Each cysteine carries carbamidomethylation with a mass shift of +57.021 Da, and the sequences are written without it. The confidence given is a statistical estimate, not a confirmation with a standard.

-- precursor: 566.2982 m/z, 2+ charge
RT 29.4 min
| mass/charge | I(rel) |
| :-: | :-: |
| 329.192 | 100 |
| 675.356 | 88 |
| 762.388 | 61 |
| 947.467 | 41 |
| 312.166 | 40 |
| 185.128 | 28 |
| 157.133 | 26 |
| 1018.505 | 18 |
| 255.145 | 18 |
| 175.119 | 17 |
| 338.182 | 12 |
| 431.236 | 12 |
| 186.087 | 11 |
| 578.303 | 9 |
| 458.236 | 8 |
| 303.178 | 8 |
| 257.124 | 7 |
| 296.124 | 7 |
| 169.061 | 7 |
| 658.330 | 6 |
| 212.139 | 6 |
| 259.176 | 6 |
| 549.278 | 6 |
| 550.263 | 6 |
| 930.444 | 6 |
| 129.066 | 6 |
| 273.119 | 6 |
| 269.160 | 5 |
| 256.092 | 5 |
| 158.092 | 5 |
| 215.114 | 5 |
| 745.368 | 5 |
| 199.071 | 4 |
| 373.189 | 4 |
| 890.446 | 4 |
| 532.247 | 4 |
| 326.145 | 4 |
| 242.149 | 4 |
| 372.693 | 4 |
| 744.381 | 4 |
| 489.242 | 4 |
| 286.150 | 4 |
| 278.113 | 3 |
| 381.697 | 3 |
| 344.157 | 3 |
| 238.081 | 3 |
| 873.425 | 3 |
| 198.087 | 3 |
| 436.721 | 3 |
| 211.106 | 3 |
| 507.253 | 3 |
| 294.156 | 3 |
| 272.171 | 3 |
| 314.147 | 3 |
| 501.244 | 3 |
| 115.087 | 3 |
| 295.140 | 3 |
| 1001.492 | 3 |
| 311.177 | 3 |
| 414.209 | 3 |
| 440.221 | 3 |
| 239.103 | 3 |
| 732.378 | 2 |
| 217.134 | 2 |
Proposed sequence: IAGQSPFQQR, confident, 99%
Chemical formula: C49H78N16O15; Calculated mass: 1130.5833 Da; Mass error: -1.2 ppm; Bond coverage: 9 of 9; From protein: G protein-coupled receptor kinase 6 (GRK6, P43250); Location: 379-388; Taxon: Homo sapiens; Neutral mass: 1130.582 Da
Fragment annotation: 175.119 y1, 303.178 y2, 431.236 y3, 578.303 y4, 675.356 y5, 338.182 y5 2+, 762.388 y6, 381.697 y6 2+, 890.446 y7, 947.467 y8, 1018.505 y9, 185.128 b2, 242.149 b3, 158.092 y1-NH3, 286.150 y2-NH3, 414.209 y3-NH3, 658.330 y5-NH3, 744.381 y6-H2O, 745.368 y6-NH3, 372.693 y6-H2O 2+, 873.425 y7-NH3, 436.721 y7-H2O 2+, 930.444 y8-NH3, 501.244 y9-NH3 2+, 157.133 a2, 129.066 int(AG), 186.087 int(GQ), 257.124 int(QQ), 273.119 int(GQS), 344.157 int(AGQS), 373.189 int(PFQ)

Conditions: The sample under study is from Homo sapiens. Dissociation method: HCD.